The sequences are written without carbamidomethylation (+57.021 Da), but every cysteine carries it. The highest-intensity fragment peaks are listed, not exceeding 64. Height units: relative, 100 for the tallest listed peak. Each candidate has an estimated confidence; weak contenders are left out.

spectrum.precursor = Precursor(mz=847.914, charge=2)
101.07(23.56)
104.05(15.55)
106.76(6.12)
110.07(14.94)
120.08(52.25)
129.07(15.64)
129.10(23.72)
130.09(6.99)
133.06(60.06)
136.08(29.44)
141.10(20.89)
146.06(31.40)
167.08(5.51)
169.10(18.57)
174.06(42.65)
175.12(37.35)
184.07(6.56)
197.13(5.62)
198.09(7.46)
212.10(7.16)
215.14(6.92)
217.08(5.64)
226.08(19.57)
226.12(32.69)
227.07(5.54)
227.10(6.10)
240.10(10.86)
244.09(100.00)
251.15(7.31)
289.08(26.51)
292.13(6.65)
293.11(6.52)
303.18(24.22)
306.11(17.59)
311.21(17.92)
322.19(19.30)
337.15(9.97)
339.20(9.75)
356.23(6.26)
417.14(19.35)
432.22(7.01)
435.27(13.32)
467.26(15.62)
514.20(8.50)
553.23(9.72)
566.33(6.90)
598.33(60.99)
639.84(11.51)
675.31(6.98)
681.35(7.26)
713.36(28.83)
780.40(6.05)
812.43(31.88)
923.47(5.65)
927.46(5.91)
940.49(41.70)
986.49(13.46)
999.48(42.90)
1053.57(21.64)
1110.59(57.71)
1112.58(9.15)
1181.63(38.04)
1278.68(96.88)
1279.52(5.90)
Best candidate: (ac)-MDQPAGLQVDYIFR (prob. 99%)
PTMs: acetylation on the N-terminus
Intensity explained: 70%
Cleavages seen: 13 of 13
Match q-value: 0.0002
Protein match: Centrosomal protein CCDC61 (Ccdc61, Q3UJV1)
Protein positions: 1-14
Species: Mus musculus
Observed mass: 1693.813 Da
Order taken from the database: none
Annotation: [(175.12, "y1"), (322.19, "y2"), (435.27, "y3"), (598.33, "y4"), (713.36, "y5"), (812.43, "y6"), (940.49, "y7"), (1053.57, "y8"), (1110.59, "y9"), (1181.63, "y10"), (1278.68, "y11"), (639.84, "y11^2"), (174.06, "b1"), (289.08, "b2"), (417.14, "b3"), (514.20, "b4"), (923.47, "y7-NH3"), (146.06, "a1"), (129.07, "int AG"), (141.10, "int PA-CO"), (169.10, "int PA"), (226.12, "int QP"), (244.09, "int DQ"), (339.20, "int PAGL"), (467.26, "int PAGLQ"), (566.33, "int PAGLQV"), (101.07, "imm. Q"), (104.05, "imm. M"), (120.08, "imm. F"), (136.08, "imm. Y")]

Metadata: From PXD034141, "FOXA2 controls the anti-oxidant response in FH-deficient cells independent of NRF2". In terms of species, the sample is from Mus musculus. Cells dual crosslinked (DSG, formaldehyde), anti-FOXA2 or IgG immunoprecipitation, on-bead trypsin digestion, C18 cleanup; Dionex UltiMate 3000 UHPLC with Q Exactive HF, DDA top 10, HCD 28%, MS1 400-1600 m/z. Experimental condition: strain: Fh1-/- clone 1 cell line; material: cells; genotype: Fh1 knockout; time: 48 hours culture; extract: RIME immunoprecipitation, on-bead tryptic digest. Proteins were subjected to digestion with trypsin. Peptides were fragmented with HCD and the spectra were recorded on Q Exactive HF.